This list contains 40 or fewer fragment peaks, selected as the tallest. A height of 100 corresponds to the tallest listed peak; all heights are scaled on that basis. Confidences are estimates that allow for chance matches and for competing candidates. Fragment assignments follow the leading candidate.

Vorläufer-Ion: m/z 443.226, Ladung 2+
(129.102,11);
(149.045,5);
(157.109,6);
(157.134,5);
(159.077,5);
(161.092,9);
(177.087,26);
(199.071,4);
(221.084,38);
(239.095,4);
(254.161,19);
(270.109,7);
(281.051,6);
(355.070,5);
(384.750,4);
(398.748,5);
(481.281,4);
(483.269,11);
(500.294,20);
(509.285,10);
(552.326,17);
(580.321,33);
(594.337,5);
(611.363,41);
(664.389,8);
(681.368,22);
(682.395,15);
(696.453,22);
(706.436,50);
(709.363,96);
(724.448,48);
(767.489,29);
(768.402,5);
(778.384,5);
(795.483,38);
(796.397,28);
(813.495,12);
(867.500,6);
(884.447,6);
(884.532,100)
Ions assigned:
| m/z | ion |
|---|---|
| 177.087 | y2 +SA |
| 254.161 | b2 +RP |
| 509.285 | b5 +GPT |
| 580.321 | b6 +A |
| 709.363 | b7 +E |
| 796.397 | b8 +S |
| 159.077 | y2-H2O |
| 778.384 | b8-H2O |
| 552.326 | a6 |
| 681.368 | a7 |
| 768.402 | a8 |
Best match: RPGPTAESA (confident, 99%)
Modified residues: none; Formula: C36H60N12O14; Calculated mass: 884.4352 Da; Explained intensity: 34%; Backbone bonds with an ion: 5 of 8; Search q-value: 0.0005; Protein's organism: Homo sapiens; Measured neutral mass: 884.437 Da

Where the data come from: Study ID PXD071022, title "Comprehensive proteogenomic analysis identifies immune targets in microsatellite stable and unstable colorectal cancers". The sample comes from Homo sapiens. Experimental condition: material: primary tumor tissue (large intestine); clinical group: mucinous adenocarcinoma; extract: HLA class I peptides (W6/32 immunoprecipitation). The workflow contained no protease digestion step. The data come from Orbitrap Ascend.